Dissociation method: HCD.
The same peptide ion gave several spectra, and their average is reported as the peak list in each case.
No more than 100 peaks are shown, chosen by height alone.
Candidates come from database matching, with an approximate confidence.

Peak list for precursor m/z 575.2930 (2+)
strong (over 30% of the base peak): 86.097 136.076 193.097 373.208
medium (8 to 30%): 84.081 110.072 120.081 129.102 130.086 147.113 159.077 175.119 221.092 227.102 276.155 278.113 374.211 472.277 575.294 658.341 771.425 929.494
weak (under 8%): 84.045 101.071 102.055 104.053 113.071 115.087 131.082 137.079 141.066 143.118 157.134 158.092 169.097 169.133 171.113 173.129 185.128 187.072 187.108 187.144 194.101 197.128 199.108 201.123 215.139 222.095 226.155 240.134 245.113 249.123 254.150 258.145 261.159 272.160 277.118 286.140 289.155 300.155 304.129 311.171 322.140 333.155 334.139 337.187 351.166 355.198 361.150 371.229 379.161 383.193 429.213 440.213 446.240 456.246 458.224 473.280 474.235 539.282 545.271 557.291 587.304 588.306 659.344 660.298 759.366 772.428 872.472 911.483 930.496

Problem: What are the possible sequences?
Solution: {"GYGTLADVPEK": "almost certain, 99%"}

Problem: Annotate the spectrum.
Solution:
84.045  imm(E-H2O)
84.081  imm(K-NH3)
86.097  imm(L/I)
102.055  imm(E)
129.102  y(1)-H2O
130.086  y(1)-NH3
131.082  internal GT-CO
136.076  imm(Y)
137.079  imm(Y) M+1
141.066  internal GT-H2O
147.113  y(1)
157.134  internal LA-CO
159.077  internal GT
169.133  internal VP-CO
185.128  internal LA
187.072  internal AD
187.144  internal TL-CO
193.097  a(2)
194.101  a(2) M+1
197.128  internal VP
199.108  internal PE-CO
215.139  internal TL
221.092  b(2)
222.095  b(2) M+1
227.102  internal PE
254.150  internal GTL-H2O
258.145  y(2)-H2O
272.160  internal GTL
276.155  y(2)
278.113  b(3)
286.140  internal ADV
300.155  internal LAD
304.129  internal YGT-H2O
322.140  internal YGT
351.166  a(4)
355.198  y(3)-H2O
361.150  b(4)-H2O
373.208  y(3)
374.211  y(3) M+1
379.161  b(4)
383.193  internal ADVP
456.246  y(9)-H2O 2+
472.277  y(4)
473.280  y(4) M+1
474.235  b(5)-H2O
545.271  b(6)-H2O
575.294  p 2+
587.304  y(5)
588.306  y(5) M+1
658.341  y(6)
659.344  y(6) M+1
660.298  b(7)-H2O
759.366  b(8)-H2O
771.425  y(7)
772.428  y(7) M+1
872.472  y(8)
911.483  y(9)-H2O
929.494  y(9)
930.496  y(9) M+1

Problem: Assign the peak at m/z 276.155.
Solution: The ion y(2) gives the peak at m/z 276.155; it corresponds to the last 2 residues (EK), charge 1+.

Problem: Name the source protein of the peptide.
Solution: Uncharacterized protein YccU (yccU, P75874), residues 60 to 70.